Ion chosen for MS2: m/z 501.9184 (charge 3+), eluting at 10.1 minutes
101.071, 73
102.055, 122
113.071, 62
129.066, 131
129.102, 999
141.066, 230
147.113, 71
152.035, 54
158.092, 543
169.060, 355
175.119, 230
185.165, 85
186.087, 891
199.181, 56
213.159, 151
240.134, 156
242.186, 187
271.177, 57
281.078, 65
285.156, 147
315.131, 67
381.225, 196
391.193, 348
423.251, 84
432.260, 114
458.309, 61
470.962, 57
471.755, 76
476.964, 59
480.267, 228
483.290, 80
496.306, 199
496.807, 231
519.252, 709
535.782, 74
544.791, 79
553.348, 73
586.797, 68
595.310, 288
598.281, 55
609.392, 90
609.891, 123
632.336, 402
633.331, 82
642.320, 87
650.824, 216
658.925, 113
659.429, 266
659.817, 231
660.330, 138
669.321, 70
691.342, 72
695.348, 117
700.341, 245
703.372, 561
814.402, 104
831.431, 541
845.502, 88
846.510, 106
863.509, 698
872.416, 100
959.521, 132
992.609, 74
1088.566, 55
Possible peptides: {"NAETEKQALQSER": 0.99}
Chemical formula: C60H102N20O25 | Explained intensity: 51% | Backbone bonds with an ion: 11 of 12 | Species: Akkermansia muciniphila | Observed mass: 1502.733 Da | Stretches of unproven order: S11-E12
Labelled peaks: 101.071 = Imm-Q; 102.055 = Imm-E; 158.092 = a(2); 169.060 = b(2)-NH3; 175.119 = y(1); 186.087 = b(2); 315.131 = b(3); 391.193 = y(3); 471.755 = y(8)-NH3^2; 480.267 = y(8)^2; 519.252 = y(4); 535.782 = y(9)-H2O^2; 544.791 = y(9)^2; 586.797 = y(10)-NH3^2; 595.310 = y(10)^2; 632.336 = y(5); 650.824 = y(11)-H2O^2; 695.348 = y(12)^2; 703.372 = y(6); 814.402 = y(7)-NH3; 831.431 = y(7); 872.416 = b(8); 959.521 = y(8); 1088.566 = y(9)

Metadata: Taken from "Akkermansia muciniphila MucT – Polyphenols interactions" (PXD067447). The sample was obtained from Akkermansia muciniphila ATCC BAA-835. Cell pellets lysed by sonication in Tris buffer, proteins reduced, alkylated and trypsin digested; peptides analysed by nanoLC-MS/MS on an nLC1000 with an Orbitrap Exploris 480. Recorded for this sample: strain: MucT (ATCC BAA-835); material: cells; medium: basal medium; treatment: vehicle control; time: 21 h. Cleaved with trypsin. The instrument in this experiment was Orbitrap Exploris 480; ions were fragmented by HCD.